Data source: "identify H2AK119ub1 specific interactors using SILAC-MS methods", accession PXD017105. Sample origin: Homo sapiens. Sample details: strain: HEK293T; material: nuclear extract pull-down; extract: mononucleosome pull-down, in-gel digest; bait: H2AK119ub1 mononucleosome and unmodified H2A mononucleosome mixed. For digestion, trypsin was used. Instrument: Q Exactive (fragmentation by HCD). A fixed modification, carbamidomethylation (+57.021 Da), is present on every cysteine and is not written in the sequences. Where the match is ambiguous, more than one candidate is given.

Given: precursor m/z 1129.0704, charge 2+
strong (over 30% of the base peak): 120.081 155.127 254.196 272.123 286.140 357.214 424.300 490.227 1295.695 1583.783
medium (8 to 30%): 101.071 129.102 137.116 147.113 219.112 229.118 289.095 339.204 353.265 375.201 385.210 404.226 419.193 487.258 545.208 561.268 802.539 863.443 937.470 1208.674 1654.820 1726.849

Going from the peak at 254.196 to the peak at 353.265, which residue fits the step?
Observed 99.069, residue mass 99.068, matched to valine (V).

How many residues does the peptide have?
It has 21 residues.

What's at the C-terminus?
K, that is, lysine.

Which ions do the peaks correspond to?
y1 (155.127) | y2 (254.196) | y3 (353.265) | y4 (424.300) | y7 (802.539) | y11 (1208.674) | y12 (1295.695) | y14 (1583.783) | y15 (1654.820) | y16²⁺ (863.443) | b2 (229.118) | b3 (286.140) | b4 (385.210) | y1-H2O (137.116) | a4 (357.214) | internal FA (219.112) | internal DGV (272.123) | internal CQ (289.095) | internal GVFA (375.201) | internal DGVF (419.193) | immonium Q (101.071) | immonium F (120.081)

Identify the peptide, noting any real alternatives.
IDGVFAACQSGSFDK[+8.0142]LEAVVK[+8.0142] - highly likely

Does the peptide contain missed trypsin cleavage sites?
No site was missed.